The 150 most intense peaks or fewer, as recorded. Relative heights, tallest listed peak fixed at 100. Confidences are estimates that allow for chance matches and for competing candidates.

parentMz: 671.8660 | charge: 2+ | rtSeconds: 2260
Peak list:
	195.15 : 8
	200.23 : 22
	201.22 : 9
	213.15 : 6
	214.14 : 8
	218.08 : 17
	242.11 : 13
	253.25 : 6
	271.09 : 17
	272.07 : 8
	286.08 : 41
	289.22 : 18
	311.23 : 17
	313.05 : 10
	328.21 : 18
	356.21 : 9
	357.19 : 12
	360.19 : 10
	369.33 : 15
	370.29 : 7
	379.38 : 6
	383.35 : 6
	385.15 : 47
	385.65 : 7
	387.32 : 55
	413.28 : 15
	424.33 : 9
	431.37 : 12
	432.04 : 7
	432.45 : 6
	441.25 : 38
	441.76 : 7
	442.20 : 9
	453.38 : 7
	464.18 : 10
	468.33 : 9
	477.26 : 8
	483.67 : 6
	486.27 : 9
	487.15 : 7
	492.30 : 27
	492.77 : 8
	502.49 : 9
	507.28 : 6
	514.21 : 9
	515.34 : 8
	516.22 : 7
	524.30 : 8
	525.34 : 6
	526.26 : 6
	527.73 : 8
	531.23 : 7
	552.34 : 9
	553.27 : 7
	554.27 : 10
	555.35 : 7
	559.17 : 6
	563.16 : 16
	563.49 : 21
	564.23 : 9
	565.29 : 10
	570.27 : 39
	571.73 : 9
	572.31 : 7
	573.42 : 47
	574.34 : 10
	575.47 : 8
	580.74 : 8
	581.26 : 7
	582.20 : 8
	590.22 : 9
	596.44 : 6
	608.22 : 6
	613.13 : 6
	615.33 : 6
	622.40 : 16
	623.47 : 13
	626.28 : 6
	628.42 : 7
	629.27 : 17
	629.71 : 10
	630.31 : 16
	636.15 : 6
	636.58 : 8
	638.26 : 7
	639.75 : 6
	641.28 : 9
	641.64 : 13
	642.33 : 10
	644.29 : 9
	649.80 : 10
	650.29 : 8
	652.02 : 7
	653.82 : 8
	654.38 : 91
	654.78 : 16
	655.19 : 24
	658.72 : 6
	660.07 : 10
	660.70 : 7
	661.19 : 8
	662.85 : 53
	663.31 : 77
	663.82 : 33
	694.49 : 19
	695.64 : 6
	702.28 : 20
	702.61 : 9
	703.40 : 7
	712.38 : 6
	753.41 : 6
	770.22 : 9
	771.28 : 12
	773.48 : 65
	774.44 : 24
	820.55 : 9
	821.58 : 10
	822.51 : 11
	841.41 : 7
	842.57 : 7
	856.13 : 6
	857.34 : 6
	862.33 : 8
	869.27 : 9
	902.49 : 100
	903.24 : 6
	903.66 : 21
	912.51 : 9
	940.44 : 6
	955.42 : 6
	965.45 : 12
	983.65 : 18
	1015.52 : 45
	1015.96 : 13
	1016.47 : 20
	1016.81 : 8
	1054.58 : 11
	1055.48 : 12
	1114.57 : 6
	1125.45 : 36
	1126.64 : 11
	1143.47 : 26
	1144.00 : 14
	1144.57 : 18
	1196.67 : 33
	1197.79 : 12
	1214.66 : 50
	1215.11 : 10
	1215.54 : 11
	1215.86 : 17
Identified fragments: 218.08 y2, 289.22 y3, 360.19 y4, 431.37 y5, 502.49 y6, 573.42 y7, 702.28 y8, 773.48 y9, 387.32 y9 2+, 902.49 y10, 1015.52 y11, 1143.47 y12, 1214.66 y13, 200.23 b2, 328.21 b3, 441.25 b4, 570.27 b5, 641.28 b6, 770.22 b7, 841.41 b8, 912.51 b9, 983.65 b10, 1054.58 b11, 1125.45 b12, 1196.67 b13, 271.09 y3-H2O, 311.23 b3-NH3, 424.33 b4-NH3, 552.34 b5-H2O, 753.41 b7-NH3, 965.45 b10-H2O, 413.28 a4 or y5-H2O, 662.85 p-H2O 2+, 574.34 y7 13C, 774.44 y9 13C, 1126.64 b12 13C, 1197.79 b13 13C
Candidate: KAQLEAEAAAAAAK (near certain, 99%)
PTMs: none
Molecular formula: C57H99N17O20
Calculated mass: 1341.7252 Da
Explained intensity: 41%
Bonds covered: 13 of 13
Taxon: Prymnesium parvum
Order not shown by the fragments: none

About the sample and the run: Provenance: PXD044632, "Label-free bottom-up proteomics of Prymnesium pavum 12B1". Species sampled: Prymnesium parvum. Sample details: strain: 12B1; material: lyophilized cell pellet; extract: tryptic peptides (urea/SDS lysate). Protein cleavage by trypsin. The instrument in this experiment was Orbitrap Fusion; ions were fragmented by CID. Fragment tolerance: 0.5 m/z.